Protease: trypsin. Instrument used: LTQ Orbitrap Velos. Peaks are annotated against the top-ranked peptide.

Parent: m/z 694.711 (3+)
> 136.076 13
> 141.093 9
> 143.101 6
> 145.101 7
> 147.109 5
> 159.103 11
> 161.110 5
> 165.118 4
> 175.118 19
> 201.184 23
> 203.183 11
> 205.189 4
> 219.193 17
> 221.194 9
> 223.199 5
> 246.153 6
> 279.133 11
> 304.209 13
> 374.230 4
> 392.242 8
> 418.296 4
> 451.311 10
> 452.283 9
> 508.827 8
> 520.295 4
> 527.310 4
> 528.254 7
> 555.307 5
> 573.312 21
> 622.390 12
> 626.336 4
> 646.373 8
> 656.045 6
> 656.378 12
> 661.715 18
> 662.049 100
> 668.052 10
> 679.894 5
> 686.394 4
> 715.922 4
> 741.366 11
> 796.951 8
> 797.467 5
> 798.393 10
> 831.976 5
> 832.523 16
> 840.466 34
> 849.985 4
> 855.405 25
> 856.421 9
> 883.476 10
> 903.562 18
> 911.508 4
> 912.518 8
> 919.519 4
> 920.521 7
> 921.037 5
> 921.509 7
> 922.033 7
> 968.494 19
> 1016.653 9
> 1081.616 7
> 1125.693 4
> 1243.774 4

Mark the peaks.
136.076 -> immonium Y, 175.118 -> y1, 304.209 -> y2 2+, 392.242 -> b1, 452.283 -> y6-H3PO4 2+, 508.827 -> y7-H3PO4 2+, 527.310 -> a2, 555.307 -> b2, 622.390 -> y10-H3PO4 2+, 626.336 -> b3, 662.049 -> p-H3PO4 3+, 679.894 -> y11-H3PO4 2+, 741.366 -> b4, 796.951 -> y13-H3PO4 2+, 798.393 -> b5, 832.523 -> y5-H3PO4, 855.405 -> b6, 903.562 -> y6-H3PO4, 968.494 -> b7, 1016.653 -> y7-H3PO4, 1243.774 -> y10-H3PO4

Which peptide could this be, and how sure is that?
[iTRAQ8plex]-SYADGGLLAGVS[Phospho]K[iTRAQ8plex]R (99%)

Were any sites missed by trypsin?
Yes: after K13 (1 in all).

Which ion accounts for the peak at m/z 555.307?
Peak at m/z 555.307, assigned b2: the first 2 residues (SY), charge 1+.

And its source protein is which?
Uncharacterized protein (PHATRDRAFT_50051, B7GCR7), residues 117 to 130.